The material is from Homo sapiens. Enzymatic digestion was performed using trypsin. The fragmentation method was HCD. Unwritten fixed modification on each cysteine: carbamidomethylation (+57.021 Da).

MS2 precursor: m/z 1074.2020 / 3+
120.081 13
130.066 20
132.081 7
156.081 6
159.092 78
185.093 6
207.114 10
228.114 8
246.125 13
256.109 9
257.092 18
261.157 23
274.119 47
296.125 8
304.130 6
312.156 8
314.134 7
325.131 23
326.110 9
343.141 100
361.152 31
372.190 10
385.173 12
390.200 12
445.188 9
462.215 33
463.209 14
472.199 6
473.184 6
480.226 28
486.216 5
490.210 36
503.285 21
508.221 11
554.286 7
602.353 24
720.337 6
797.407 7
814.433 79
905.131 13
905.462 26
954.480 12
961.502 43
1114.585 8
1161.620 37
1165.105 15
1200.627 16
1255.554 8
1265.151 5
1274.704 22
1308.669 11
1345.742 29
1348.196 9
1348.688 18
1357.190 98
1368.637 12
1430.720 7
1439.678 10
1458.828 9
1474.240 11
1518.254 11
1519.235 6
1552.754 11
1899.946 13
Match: WSSFPSEATSSLSEEHLALSLFPDVLENK [very high]
Mods: none
Monoisotopic mass: 3219.5612 Da
Backbone bonds with an ion: 18 of 28
Protein match: Interleukin-18 receptor accessory protein (IL18RAP, O95256)
Precursor neutral mass: 3219.584 Da
Peak assignments: [(261.16, "y2"), (390.20, "y3"), (503.29, "y4"), (602.35, "y5"), (814.43, "y7"), (961.50, "y8"), (1161.62, "y10"), (1274.70, "y11"), (1345.74, "y12"), (1458.83, "y13"), (1114.59, "y20^2+"), (1165.11, "y21^2+"), (1200.63, "y22^2+"), (1265.15, "y23^2+"), (1308.67, "y24^2+"), (1357.19, "y25^2+"), (1430.72, "y26^2+"), (1474.24, "y27^2+"), (274.12, "b2"), (361.15, "b3"), (508.22, "b4"), (372.19, "y3-18"), (797.41, "y7-17"), (256.11, "b2-18"), (343.14, "b3-18"), (490.21, "b4-18"), (246.13, "a2"), (480.23, "a4"), (185.09, "int. PS"), (296.13, "int. PSE-18"), (312.16, "int. PDV"), (314.13, "int. PSE"), (385.17, "int. PSEA"), (554.29, "int. PDVLE"), (120.08, "immonium F"), (159.09, "immonium W")]